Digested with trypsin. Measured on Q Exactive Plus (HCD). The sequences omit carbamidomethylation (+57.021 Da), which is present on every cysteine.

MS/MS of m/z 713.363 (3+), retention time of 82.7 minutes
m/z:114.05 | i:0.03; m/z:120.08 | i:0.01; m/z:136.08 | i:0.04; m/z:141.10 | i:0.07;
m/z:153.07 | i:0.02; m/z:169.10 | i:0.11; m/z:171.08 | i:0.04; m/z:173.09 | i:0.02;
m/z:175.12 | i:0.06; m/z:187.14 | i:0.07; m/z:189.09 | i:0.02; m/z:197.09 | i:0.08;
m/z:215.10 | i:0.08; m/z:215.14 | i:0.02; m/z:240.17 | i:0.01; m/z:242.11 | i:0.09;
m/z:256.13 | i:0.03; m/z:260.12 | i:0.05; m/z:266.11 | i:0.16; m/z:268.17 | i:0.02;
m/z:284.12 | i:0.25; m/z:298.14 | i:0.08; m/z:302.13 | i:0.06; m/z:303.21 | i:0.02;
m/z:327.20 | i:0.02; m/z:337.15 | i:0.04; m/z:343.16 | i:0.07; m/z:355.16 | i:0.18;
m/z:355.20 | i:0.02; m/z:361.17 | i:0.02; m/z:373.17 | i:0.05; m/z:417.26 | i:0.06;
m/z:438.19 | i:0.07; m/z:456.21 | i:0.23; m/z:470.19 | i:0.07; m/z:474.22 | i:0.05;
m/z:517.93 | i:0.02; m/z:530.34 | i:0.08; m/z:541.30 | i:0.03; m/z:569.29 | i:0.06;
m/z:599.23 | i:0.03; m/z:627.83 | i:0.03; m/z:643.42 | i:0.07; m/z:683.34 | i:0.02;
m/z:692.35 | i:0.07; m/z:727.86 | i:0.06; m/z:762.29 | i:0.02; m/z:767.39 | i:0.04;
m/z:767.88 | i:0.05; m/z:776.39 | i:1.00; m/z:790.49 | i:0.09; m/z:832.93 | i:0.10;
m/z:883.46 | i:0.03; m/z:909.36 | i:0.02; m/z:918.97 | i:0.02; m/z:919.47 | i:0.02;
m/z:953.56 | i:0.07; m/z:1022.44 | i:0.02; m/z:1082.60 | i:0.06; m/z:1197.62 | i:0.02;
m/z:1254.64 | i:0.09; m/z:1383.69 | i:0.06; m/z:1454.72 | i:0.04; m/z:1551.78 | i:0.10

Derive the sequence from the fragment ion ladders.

In neutral form, the 3+ precursor at m/z 713.363 has a mass of 2137.067 Da.

y series from the C-terminal end, starting value H2O + H+ (19.018):
y1 175.12: +156.10 = R
y2 303.21: +128.09 = K
y3 417.26: +114.05 = N
y4 530.34: +113.08 = L/I
y5 643.42: +113.08 = L/I
y6 790.49: +147.07 = F
y7 953.56: +163.07 = Y
y8 1082.60: +129.04 = E
y9 1197.62: +115.02 = D
y10 1254.64: +57.02 = G
y11 1383.69: +129.05 = E
y12 1454.72: +71.03 = A
y13 1551.78: +97.06 = P
Final y -> MH+: 586.29 = an unresolved gap

b series, reading in from the N-terminus, initial value a proton (1.007):
b1 114.05: +113.04 = A with the terminal +42.01
b2 215.10: +101.05 = T
b3 302.13: +87.03 = S
b4 373.17: +71.04 = A
b5 474.22: +101.05 = T

The complement of y 1551.78 lies 113.08 from b 474.22: L/I

Calculated mass 2137.069 Da; matched peptide (ac)-ATSATIPAEGDEYFIINKR. The masses do not tell L from I, so that choice is not read from the ladders.

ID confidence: 99%
Interpreted peaks:
175.12: y1 +R
303.21: y2 +K
417.26: y3 +N
530.34: y4 +I
643.42: y5 +I
790.49: y6 +F
953.56: y7 +Y
1082.60: y8 +E
1197.62: y9 +D
1254.64: y10 +G
627.83: y10^2+
1383.69: y11 +E
692.35: y11^2+
1454.72: y12 +A
727.86: y12^2+
1551.78: y13 +P
776.39: y13^2+
832.93: y14^2+ +I
883.46: y15^2+ +T
918.97: y16^2+ +A
114.05: b1 +(ac)-A
215.10: b2 +T
302.13: b3 +S
373.17: b4 +A
474.22: b5 +T
683.34: y11-18^2+
767.39: y13-18^2+
767.88: y13-17^2+
197.09: b2-18
284.12: b3-18
355.16: b4-18
456.21: b5-18
569.29: b6-18
141.10: PA-28 internal
169.10: PA internal
171.08: TS-18 internal
173.09: AT internal
187.14: TI-28 internal
189.09: TS internal
215.14: TI internal
242.11: TSA-18 internal
260.12: TSA internal
298.14: PAE internal
361.17: TSAT internal
470.19: PAEGD internal
599.23: PAEGDE internal
120.08: Imm-F
136.08: Imm-Y
919.47: y16^2+ isotope